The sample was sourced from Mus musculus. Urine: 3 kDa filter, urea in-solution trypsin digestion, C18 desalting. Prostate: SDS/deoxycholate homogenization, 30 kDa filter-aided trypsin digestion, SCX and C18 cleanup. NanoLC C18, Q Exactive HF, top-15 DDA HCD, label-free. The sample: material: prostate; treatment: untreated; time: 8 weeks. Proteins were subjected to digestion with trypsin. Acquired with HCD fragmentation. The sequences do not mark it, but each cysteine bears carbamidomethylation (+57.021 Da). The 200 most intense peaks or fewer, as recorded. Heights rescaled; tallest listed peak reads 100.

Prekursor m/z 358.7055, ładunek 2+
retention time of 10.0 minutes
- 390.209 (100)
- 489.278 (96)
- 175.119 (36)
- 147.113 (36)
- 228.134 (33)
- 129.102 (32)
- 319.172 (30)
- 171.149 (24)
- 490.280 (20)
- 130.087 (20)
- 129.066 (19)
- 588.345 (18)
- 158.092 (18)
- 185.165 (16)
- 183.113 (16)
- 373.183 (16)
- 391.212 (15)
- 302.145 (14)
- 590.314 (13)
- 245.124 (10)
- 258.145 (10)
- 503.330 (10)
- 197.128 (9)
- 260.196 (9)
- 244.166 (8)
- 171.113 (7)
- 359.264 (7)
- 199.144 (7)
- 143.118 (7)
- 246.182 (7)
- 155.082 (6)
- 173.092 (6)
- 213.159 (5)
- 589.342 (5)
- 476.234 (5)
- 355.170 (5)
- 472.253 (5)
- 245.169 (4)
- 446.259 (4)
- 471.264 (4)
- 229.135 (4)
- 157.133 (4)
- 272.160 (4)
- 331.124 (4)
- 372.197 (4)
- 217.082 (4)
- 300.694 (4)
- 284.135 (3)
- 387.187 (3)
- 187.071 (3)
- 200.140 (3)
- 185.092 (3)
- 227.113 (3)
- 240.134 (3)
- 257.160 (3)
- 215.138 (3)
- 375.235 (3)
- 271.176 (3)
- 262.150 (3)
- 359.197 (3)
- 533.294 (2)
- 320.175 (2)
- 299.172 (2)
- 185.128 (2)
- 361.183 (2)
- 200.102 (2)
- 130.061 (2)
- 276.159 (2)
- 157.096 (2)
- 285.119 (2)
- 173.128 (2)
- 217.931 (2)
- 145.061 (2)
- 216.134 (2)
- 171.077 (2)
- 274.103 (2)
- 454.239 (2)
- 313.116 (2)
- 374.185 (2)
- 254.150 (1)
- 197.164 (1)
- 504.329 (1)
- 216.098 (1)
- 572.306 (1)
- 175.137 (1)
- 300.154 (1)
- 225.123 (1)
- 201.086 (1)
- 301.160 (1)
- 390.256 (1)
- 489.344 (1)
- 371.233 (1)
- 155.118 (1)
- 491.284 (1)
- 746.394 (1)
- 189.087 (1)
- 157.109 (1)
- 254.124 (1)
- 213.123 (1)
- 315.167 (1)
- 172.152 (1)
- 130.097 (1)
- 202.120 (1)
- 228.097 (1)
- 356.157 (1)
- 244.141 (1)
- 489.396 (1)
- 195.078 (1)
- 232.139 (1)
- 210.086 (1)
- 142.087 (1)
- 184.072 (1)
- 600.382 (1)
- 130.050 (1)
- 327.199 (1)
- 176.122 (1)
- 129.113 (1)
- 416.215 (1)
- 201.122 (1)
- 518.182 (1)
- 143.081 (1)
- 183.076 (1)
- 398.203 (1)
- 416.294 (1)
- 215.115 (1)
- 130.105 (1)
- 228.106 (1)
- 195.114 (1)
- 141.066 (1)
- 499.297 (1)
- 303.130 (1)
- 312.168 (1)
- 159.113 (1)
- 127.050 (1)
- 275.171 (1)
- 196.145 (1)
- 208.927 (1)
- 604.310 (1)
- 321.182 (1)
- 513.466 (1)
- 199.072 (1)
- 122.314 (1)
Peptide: GAVVAGSR
Reliability: 0.99
Chemical formula: C29H53N11O10
Monoisotopic mass: 715.3977 Da
Mass error: -1.7 ppm
Explained intensity: 58%
Protein match: Serine--tRNA ligase, cytoplasmic (Sars1, P26638)
Location: 185-192
Peak assignments:
| m/z | ion |
|---|---|
| 175.119 | y1 +R |
| 262.150 | y2 +S |
| 319.172 | y3 +G |
| 390.209 | y4 +A |
| 489.278 | y5 +V |
| 588.345 | y6 +V |
| 129.066 | b2 +GA |
| 228.134 | b3 +V |
| 327.199 | b4 +V |
| 157.109 | y1-H2O |
| 158.092 | y1-NH3 |
| 244.141 | y2-H2O |
| 245.124 | y2-NH3 |
| 301.160 | y3-H2O |
| 302.145 | y3-NH3 |
| 372.197 | y4-H2O |
| 373.183 | y4-NH3 |
| 471.264 | y5-H2O |
| 472.253 | y5-NH3 |
| 200.140 | a3 |
| 127.050 | GS-H2O internal |
| 143.118 | AV-CO internal |
| 145.061 | GS internal |
| 171.113 | AV internal |
| 171.149 | VV-CO internal |
| 199.144 | VV internal |
| 216.098 | AGS internal |
| 315.167 | VAGS internal |
| 129.113 | imm(R) |
| 172.152 | VV-CO internal+i |
| 176.122 | y1+i |
| 320.175 | y3+i |
| 321.182 | y3+2i |
| 374.185 | y4-NH3+i |
| 391.212 | y4+i |
| 490.280 | y5+i |
| 491.284 | y5+2i |